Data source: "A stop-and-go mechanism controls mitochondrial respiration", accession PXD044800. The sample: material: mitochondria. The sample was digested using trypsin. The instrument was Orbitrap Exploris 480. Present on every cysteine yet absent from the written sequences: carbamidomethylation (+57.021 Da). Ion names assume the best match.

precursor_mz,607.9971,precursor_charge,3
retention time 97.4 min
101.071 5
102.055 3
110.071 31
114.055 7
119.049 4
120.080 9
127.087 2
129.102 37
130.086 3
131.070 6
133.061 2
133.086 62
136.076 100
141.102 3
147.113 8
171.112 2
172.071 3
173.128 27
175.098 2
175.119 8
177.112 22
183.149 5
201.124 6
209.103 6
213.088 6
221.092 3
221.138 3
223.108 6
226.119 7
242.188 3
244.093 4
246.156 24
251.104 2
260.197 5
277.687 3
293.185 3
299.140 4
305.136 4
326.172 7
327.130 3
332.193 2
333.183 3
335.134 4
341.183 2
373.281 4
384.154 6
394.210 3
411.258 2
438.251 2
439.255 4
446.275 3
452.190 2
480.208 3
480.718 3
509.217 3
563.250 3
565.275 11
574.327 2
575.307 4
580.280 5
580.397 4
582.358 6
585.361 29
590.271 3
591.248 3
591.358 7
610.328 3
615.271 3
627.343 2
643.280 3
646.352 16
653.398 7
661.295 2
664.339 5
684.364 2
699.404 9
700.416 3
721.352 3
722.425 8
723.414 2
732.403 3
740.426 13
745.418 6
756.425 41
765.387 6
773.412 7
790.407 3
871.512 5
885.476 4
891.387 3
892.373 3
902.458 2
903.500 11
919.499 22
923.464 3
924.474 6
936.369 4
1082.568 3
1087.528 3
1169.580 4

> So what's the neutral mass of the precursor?
Neutral mass = 3 × (m/z − 1.00728) = 1820.969 Da.

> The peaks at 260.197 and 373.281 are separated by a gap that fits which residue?
The gap equals 113.084 and corresponds to leucine or isoleucine (L/I), which has a residue mass of 113.084.

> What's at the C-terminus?
Lysine, K.

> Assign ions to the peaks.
[(147.113, "y1 +K"), (260.197, "y2 +L"), (373.281, "y3 +I"), (585.361, "y5 +PD"), (293.185, "y5²⁺"), (699.404, "y6 +N"), (756.425, "y7 +G"), (919.499, "y8 +Y"), (1082.568, "y9 +Y"), (1169.580, "y10 +S"), (242.188, "b2 +LK"), (582.358, "b6"), (653.398, "b7 +A"), (740.426, "b8 +S"), (903.500, "b9 +Y"), (129.102, "y1-H2O"), (130.086, "y1-NH3"), (902.458, "y8-NH3"), (141.102, "b3-H2O²⁺"), (722.425, "b8-H2O"), (723.414, "b8-NH3"), (885.476, "b9-H2O"), (326.172, "PDI internal"), (327.130, "NPD internal"), (335.134, "YGN internal"), (341.183, "GPSV internal"), (384.154, "YYG internal"), (439.255, "PDIL internal"), (136.076, "imm(Y)")]

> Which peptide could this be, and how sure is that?
LKGPSVASYYGNPDILK, confident, 99%

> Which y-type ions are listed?
y1, y2, y3, y5, y6, y7, y8, y9 and y10.

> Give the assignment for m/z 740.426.
Peak at m/z 740.426, assigned b8: the first 8 residues (LKGPSVAS), charge 1+.